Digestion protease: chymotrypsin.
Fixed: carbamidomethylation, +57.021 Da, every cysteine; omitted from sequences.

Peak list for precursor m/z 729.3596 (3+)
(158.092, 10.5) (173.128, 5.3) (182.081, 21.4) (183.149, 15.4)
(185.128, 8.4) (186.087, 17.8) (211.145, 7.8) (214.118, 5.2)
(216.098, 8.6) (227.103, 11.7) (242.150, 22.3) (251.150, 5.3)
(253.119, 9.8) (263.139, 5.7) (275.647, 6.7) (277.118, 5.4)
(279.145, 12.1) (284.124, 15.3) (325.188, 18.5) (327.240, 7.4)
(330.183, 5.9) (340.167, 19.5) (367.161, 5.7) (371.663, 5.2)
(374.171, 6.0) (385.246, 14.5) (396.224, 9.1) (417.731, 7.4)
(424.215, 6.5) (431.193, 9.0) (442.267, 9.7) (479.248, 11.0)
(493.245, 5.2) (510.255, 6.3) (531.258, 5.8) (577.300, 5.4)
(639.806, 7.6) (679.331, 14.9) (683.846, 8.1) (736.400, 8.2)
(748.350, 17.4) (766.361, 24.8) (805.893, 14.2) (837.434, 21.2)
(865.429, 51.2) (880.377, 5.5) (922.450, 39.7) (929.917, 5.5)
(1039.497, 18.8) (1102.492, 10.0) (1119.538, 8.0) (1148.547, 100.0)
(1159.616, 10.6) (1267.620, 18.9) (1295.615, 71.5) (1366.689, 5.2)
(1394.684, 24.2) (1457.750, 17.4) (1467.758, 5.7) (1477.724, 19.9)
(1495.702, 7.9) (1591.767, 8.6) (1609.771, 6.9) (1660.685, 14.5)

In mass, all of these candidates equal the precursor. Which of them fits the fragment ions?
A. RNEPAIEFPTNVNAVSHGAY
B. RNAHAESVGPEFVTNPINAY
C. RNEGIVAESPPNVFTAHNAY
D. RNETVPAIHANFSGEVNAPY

Final answer: B, RNAHAESVGPEFVTNPINAY.

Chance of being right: 0.99
Fragment annotation: 158.092: internal NA-28; 182.081: y1; 183.149: internal PI-28; 186.087: internal NA; 211.145: internal PI; 216.098: internal TN; 227.103: internal PE; 253.119: y2; 275.647: b5^2; 277.118: internal EF; 284.124: internal GPE; 325.188: internal NPI; 340.167: b6^2; 367.161: y3; 374.171: internal PEF; 396.224: internal PINA; 424.215: b8-18^2; 431.193: internal GPEF; 479.248: b4; 510.255: b10^2; 577.300: y5; 679.331: b6; 748.350: b7-18; 766.361: b7; 837.434: a8; 865.429: b8; 922.450: b9; 1148.547: b11; 1267.620: a12; 1295.615: b12; 1366.689: a13; 1394.684: b13; 1477.724: b14-18; 1591.767: b15-18; 1609.771: b15